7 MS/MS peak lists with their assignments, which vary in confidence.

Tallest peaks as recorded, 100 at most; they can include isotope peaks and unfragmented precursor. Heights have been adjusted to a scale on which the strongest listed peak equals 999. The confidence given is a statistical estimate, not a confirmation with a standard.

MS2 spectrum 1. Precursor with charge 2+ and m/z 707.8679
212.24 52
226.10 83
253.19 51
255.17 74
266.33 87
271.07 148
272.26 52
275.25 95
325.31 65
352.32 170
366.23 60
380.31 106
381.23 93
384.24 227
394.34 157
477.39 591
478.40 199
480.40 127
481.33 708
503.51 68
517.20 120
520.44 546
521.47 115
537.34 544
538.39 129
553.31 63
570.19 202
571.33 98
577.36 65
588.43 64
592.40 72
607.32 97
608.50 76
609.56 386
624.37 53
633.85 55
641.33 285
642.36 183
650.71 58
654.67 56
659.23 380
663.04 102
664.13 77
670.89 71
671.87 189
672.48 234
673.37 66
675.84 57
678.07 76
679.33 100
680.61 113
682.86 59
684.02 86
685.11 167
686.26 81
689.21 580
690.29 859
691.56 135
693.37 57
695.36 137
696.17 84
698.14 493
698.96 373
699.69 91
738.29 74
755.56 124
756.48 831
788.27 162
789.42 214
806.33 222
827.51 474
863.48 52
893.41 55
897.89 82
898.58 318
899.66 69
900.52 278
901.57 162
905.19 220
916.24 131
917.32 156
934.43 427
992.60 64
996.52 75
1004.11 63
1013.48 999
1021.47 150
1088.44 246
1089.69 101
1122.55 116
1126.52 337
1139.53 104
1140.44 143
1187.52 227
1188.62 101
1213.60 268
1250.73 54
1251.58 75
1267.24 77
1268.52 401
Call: NSSIDAAFQSLQK(+6)
Est. probability: 99%
Identified fragments: 394.34 is y3, 481.33 is y4, 609.56 is y5, 756.48 is y6, 827.51 is y7, 898.58 is y8, 1013.48 is y9, 1126.52 is y10, 1213.60 is y11, 607.32 is y11 2+, 517.20 is b5, 588.43 is b6, 659.23 is b7, 806.33 is b8, 934.43 is b9, 1021.47 is b10, 592.40 is y5-NH3, 738.29 is y6-H2O, 996.52 is y9-NH3, 271.07 is b3-H2O, 384.24 is b4-H2O, 570.19 is b6-H2O, 641.33 is b7-H2O, 788.27 is b8-H2O, 789.42 is b8-NH3, 917.32 is b9-NH3, 571.33 is b6-H2O M+1, 899.66 is y8 M+1

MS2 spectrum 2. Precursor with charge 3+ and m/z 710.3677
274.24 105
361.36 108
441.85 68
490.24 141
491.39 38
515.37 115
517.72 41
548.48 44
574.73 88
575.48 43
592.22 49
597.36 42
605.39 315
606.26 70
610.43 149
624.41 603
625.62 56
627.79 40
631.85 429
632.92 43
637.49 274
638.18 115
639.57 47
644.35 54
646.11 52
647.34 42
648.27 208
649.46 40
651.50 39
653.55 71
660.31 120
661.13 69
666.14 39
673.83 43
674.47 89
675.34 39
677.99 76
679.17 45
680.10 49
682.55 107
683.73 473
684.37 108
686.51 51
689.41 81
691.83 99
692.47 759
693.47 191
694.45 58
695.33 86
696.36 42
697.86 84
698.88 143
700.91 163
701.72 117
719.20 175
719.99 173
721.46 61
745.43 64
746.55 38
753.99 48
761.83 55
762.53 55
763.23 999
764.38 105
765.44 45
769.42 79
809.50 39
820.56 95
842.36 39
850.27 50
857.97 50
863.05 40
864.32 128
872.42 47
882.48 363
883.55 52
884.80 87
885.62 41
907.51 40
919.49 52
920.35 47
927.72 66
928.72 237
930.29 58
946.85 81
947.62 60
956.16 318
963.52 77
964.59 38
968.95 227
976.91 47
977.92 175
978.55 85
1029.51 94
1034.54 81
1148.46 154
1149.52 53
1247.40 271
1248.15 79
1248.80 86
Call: FAPIYEEIANVLASDESVR(+6)
Est. probability: 99%
Identified fragments: 882.48 is y8, 907.51 is y16 2+, 956.16 is y17 2+, 592.22 is b5, 721.46 is b6, 850.27 is b7, 1034.54 is b9, 1148.46 is b10, 1247.40 is b11, 624.41 is b11 2+, 864.32 is y8-H2O, 574.73 is b10 2+ or y11-H2O 2+, 883.55 is y8 M+1, 1149.52 is b10 M+1

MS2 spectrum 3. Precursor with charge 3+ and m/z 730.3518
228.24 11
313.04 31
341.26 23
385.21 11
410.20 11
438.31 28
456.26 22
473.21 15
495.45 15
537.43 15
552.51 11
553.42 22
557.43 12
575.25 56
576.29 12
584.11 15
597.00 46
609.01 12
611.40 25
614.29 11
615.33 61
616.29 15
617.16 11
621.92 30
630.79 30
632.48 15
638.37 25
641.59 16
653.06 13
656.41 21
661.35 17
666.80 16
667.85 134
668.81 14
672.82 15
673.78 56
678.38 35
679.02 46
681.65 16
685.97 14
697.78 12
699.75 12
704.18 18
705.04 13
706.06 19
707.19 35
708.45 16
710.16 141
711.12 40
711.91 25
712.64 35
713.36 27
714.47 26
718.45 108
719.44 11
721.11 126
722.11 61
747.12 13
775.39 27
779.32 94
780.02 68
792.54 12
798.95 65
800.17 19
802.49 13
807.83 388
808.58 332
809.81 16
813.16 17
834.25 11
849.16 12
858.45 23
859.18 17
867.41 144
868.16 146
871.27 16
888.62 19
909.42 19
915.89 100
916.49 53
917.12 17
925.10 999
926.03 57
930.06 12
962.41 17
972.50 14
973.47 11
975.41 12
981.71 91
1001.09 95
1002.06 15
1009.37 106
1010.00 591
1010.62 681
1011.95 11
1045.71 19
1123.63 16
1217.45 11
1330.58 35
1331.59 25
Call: AVGIDLGTTYSC(cam)VAHFSNDR(+6)
Est. probability: 60%
Identified fragments: 867.41 is y15 2+, 925.10 is y16 2+, 981.71 is y17 2+, 1010.00 is y18 2+, 673.78 is y18 3+, 341.26 is b4, 456.26 is b5, 858.45 is y15-H2O 2+, 915.89 is y16-H2O 2+, 1001.09 is y18-H2O 2+, 667.85 is y18-H2O 3+, 438.31 is b5-H2O

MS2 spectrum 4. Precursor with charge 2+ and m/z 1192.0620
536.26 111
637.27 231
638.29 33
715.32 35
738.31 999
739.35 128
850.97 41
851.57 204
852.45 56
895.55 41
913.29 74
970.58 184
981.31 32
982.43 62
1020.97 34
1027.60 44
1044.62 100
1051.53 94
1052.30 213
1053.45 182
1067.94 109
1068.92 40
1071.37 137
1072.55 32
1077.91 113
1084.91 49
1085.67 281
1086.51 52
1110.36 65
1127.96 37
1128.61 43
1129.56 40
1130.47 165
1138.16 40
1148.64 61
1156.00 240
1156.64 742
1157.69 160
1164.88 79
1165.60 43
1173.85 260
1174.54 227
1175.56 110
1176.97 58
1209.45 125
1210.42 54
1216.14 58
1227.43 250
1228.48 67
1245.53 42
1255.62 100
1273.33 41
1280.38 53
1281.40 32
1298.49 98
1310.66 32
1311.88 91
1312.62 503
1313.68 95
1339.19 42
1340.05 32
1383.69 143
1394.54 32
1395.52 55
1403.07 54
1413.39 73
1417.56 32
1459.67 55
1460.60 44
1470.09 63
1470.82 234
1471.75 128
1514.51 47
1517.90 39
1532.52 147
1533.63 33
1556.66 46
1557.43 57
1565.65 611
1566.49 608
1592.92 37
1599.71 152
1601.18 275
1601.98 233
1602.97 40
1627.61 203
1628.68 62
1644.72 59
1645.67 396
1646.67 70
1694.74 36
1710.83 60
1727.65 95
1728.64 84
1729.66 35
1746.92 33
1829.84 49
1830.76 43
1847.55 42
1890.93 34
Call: VETYYQESAGVADLITTC(cam)SGGR(+6)
Est. probability: 99%
Identified fragments: 970.58 is y9, 1085.67 is y10, 1156.64 is y11, 1255.62 is y12, 1312.62 is y13, 1383.69 is y14, 1470.82 is y15, 1599.71 is y16, 1727.65 is y17, 1890.93 is y18, 1027.60 is y19 2+, 1077.91 is y20 2+, 913.29 is b7, 1071.37 is b9, 1128.61 is b10, 1227.43 is b11, 1298.49 is b12, 1710.83 is y17-NH3, 895.55 is b7-H2O, 982.43 is b8-H2O, 1110.36 is b10-H2O, 1209.45 is b11-H2O, 1395.52 is b13-H2O, 1072.55 is b9 M+1, 1086.51 is y10 M+1, 1157.69 is y11 M+1, 1228.48 is b11 M+1, 1313.68 is y13 M+1, 1471.75 is y15 M+1, 1728.64 is y17 M+1

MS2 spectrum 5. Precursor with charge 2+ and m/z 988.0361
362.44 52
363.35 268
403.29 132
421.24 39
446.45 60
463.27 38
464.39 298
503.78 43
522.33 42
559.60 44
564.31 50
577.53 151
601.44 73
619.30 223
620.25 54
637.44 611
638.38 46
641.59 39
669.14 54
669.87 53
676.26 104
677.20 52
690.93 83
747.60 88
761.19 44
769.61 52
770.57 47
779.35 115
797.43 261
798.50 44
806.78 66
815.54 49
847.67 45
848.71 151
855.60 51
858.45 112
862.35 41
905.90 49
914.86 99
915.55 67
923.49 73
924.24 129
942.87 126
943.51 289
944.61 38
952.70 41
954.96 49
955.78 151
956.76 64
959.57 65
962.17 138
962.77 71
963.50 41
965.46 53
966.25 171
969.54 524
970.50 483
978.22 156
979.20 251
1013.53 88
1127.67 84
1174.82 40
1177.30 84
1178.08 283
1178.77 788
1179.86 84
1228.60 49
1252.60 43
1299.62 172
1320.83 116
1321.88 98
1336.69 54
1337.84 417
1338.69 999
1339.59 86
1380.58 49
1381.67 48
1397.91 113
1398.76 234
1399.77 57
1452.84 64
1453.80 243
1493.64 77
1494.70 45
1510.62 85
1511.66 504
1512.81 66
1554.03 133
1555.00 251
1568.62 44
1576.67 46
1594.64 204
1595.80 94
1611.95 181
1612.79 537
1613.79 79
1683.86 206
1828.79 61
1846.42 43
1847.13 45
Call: K(+6)YETDC(cam)PLNTAVITPLK(+6)
Est. probability: 99%
Identified fragments: 363.35 is y3, 464.39 is y4, 577.53 is y5, 747.60 is y7, 848.71 is y8, 962.77 is y9, 1013.53 is b8, 1127.67 is b9, 1228.60 is b10, 1299.62 is b11, 1398.76 is b12, 1511.66 is b13, 1612.79 is b14, 446.45 is y4-H2O, 979.20 is parent-H2O 2+, 1399.77 is b12 M+1, 1512.81 is b13 M+1, 1613.79 is b14 M+1

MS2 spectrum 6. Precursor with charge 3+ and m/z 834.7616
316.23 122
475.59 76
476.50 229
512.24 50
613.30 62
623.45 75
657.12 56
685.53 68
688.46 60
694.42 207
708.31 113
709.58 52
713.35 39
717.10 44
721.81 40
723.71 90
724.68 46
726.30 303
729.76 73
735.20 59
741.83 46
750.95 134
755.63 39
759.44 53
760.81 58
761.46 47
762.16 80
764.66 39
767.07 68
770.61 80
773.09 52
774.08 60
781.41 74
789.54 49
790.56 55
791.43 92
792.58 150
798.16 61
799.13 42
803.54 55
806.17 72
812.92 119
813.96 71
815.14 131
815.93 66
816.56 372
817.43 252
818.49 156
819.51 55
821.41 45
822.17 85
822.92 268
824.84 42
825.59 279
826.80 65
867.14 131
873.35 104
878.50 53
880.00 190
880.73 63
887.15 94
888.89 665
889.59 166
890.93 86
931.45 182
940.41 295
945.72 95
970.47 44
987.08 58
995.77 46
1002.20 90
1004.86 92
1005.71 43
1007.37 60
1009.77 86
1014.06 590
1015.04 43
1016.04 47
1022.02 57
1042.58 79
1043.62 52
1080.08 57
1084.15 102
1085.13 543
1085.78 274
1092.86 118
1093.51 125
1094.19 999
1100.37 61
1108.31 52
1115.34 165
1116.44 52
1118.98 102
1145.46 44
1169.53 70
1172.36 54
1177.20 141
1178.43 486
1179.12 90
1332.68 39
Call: DAEPVTIFEIGC(cam)GAGNTFFPILK(+6)
Est. probability: 99%
Identified fragments: 476.50 is y4, 623.45 is y5, 770.61 is y6, 1042.58 is y9, 694.42 is y13 2+, 750.95 is y14 2+, 888.89 is y16 2+, 945.72 is y17 2+, 1094.19 is y20 2+, 316.23 is b3, 512.24 is b5, 613.30 is b6, 726.30 is b7, 873.35 is b8, 1115.34 is b10, 1332.68 is b12, 816.56 is b16 2+, 867.14 is b17 2+, 940.41 is b18 2+, 1014.06 is b19 2+, 1118.98 is b21 2+, 880.00 is y16-H2O 2+, 1085.13 is y20-H2O 2+, 708.31 is b7-H2O, 931.45 is b18-H2O 2+, 1004.86 is b19-H2O 2+, 1043.62 is y9 M+1, 1116.44 is b10 M+1

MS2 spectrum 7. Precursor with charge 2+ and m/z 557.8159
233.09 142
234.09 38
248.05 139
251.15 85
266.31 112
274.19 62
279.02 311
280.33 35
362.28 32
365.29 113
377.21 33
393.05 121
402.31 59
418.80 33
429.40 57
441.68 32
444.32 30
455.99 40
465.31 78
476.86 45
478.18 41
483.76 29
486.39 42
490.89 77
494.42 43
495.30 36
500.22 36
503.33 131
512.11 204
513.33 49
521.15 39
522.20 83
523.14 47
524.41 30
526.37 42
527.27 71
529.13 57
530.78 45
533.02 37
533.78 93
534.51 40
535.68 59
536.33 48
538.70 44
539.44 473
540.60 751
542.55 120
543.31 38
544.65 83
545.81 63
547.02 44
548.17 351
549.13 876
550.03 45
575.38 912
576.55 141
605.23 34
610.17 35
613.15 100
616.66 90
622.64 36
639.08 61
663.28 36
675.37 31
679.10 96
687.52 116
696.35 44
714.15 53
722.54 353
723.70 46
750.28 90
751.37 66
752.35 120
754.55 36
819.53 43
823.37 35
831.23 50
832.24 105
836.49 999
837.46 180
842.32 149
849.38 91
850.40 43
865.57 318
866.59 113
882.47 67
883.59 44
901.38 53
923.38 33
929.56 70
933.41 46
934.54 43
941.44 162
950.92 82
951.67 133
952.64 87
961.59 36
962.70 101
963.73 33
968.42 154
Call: YDNFPIVLK(+6)
Est. probability: 99%
Identified fragments: 266.31 is y2, 365.29 is y3, 575.38 is y5, 722.54 is y6, 836.49 is y7, 951.67 is y8, 279.02 is b2, 393.05 is b3, 750.28 is b6, 849.38 is b7, 248.05 is y2-H2O, 819.53 is y7-NH3, 522.20 is b4-H2O, 832.24 is b7-NH3, 251.15 is a2, 549.13 is parent-H2O 2+, 576.55 is y5 M+1, 723.70 is y6 M+1, 837.46 is y7 M+1, 850.40 is b7 M+1, 952.64 is y8 M+1

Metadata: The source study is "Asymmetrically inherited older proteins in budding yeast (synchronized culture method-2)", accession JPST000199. The origin of the sample is Saccharomyces cerevisiae. The study seeks yeast proteins whose older copies are preferentially retained by mother cells at division, which may contribute to replicative aging. Virgin G1 cells were grown through one synchronized cycle while newly synthesized proteins were labelled with stable-isotope amino acids; mother and daughter cells were then separated and their proteomes analysed in three datasets, each fractionated. Protein digestion was performed with trypsin. Measured on LTQ Orbitrap. Fragments were measured at unit resolution, so match them within 0.5 m/z.